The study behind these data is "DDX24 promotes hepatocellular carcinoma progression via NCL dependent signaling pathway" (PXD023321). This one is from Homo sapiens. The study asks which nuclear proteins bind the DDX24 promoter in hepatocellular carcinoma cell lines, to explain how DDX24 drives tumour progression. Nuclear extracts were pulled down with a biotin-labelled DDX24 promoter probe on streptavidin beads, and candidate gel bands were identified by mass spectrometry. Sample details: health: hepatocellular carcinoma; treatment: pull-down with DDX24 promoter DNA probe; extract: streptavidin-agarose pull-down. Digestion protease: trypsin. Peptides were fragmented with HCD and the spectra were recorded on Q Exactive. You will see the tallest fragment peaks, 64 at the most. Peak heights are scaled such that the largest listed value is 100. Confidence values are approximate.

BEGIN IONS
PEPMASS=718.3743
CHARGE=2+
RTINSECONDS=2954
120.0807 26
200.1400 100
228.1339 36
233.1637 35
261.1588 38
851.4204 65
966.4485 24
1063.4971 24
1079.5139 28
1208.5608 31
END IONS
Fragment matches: 200.1400 is a2; 228.1339 is b2; 966.4485 is y7; 1079.5139 is y8
Suggested sequence: QVKIWRM(+15.99)NESK via the M+1 peak - 55% / QVKIW(+15.99)RMNESK via the M+1 peak - 5% / none of these - 40%